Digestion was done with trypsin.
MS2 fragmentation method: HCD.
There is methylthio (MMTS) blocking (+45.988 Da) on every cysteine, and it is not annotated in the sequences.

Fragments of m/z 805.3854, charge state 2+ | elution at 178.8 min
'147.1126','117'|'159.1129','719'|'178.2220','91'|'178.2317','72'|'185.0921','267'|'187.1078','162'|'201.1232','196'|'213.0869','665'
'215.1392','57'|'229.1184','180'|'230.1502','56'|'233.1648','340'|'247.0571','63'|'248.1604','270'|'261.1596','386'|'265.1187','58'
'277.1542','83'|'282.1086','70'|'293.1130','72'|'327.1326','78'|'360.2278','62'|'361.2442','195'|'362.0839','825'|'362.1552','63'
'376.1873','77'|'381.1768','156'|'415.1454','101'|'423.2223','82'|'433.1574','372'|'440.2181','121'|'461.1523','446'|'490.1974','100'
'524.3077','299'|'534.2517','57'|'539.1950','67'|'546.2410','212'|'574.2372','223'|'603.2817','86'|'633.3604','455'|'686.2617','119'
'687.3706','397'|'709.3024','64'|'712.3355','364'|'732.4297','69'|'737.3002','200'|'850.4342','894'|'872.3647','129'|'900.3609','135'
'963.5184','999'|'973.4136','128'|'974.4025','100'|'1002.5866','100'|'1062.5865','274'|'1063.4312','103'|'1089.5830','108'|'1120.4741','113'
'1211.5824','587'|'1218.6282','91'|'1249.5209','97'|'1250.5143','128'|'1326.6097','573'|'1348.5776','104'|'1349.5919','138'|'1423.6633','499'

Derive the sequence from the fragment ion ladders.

The precursor has m/z 805.3854 and charge 2+, which gives a neutral mass of 1608.756 Da.

From the C-terminus, the y series, with water plus one proton (19.018) as its origin:
y1 147.1126: +128.0948 = K
y2 248.1604: +101.0478 = T
y3 361.2442: +113.0838 = L/I
y4 524.3077: +163.0635 = Y
y5 687.3706: +163.0629 = Y
y6 850.4342: +163.0636 = Y
y7 963.5184: +113.0842 = L/I
y8 1062.5865: +99.0681 = V
y9 1211.5824: +148.9959 = C(+45.99)
y10 1326.6097: +115.0273 = D
y11 1423.6633: +97.0536 = P
Delta (MH+ - last y): 186.10 = a gap that fits S + V (order open)

The b series is read from the N-terminus and starts from a proton (1.007):
b2 187.1078: +186.1005 = a gap that fits S + V (order open)
b? 1249.5209: +1062.4131 = a gap, left open
MH+ minus water minus the last b ion: 342.23 = a gap, left open

So far the sequence reads [186.1005 Da]PDCVLYYYLTK, with masses in place of the unread parts. Any L could be I.

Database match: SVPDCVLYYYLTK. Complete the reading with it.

186.1005 Da is SV, whose residues add up to 186.100.
Its calculated mass is 1608.757 Da, and the precursor gives 1608.756.

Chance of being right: 99%
Peak assignments:
  147.1126 y1 +K
  248.1604 y2 +T
  361.2442 y3 +L
  524.3077 y4 +Y
  687.3706 y5 +Y
  850.4342 y6 +Y
  963.5184 y7 +L
  1062.5865 y8 +V
  1211.5824 y9 +C
  1326.6097 y10 +D
  1423.6633 y11 +P
  712.3355 y11++
  187.1078 b2 +SV
  1249.5209 b10
  230.1502 y2-H2O
  381.1768 b4-H2O
  159.1129 a2
  185.0921 internal-PD-CO
  213.0869 internal-PD
  215.1392 internal-LT
  277.1542 internal-LY
  327.1326 internal-YY
  362.0839 internal-PDC
  362.1552 internal-CVL
  440.2181 internal-LYY
  461.1523 internal-VPDC
  490.1974 internal-YYY
  574.2372 internal-PDCVL
  603.2817 internal-LYYY
  737.3002 internal-PDCVLY
  1250.5143 b10 isotope